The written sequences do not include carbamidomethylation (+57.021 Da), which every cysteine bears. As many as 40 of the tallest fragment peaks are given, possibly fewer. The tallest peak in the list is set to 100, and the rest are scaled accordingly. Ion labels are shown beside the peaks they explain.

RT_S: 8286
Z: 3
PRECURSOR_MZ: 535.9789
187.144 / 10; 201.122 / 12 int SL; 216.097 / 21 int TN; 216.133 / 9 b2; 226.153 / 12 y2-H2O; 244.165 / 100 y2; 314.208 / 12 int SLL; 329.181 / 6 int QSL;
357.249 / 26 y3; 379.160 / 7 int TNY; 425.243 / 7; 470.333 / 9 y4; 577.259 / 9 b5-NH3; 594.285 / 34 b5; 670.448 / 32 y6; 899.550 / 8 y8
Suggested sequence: SKTNYLTQSLLLPK
P(correct): 0.99
Formula: C73H124N18O22
Intensity explained: 95%
Order taken from the database: S1-K2, T3-Y5, T7-Q8, S9-L10, P13-K14

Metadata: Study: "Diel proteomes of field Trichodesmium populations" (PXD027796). Sample details: organism: Trichodesmium; material: colonies of mixed morphology; setting: open ocean surface, subtropical Atlantic; extract: SDS protein extract, tryptic digest. Protein cleavage by trypsin. Tandem mass spectra were obtained on Q Exactive HF.